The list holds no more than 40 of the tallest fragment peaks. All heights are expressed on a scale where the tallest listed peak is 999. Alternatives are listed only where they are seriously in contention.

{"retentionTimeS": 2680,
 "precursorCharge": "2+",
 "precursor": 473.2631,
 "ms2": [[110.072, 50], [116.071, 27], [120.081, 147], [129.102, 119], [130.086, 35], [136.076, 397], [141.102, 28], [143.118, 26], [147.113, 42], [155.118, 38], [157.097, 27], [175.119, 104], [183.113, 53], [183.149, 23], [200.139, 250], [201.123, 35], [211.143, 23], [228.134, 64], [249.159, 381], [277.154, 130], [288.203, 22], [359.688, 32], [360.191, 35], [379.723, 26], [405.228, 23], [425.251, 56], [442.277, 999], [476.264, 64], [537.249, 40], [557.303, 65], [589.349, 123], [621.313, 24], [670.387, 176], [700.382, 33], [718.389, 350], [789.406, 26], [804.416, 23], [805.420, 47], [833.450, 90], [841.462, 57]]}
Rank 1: NIELAVMR (prob. 70%); [Carbamyl]-LAELGMLR (prob. 15%)
Precursor neutral mass: 944.512 Da
Assignments for the first candidate: 718.39 -> y6 | 200.14 -> a2 | 589.35 -> y5 | 175.12 -> y1 | 476.26 -> y4 | 228.13 -> b2 | 700.38 -> y6-18 | 405.23 -> y3

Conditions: The sample was sourced from Homo sapiens. Fragmentation was carried out by HCD.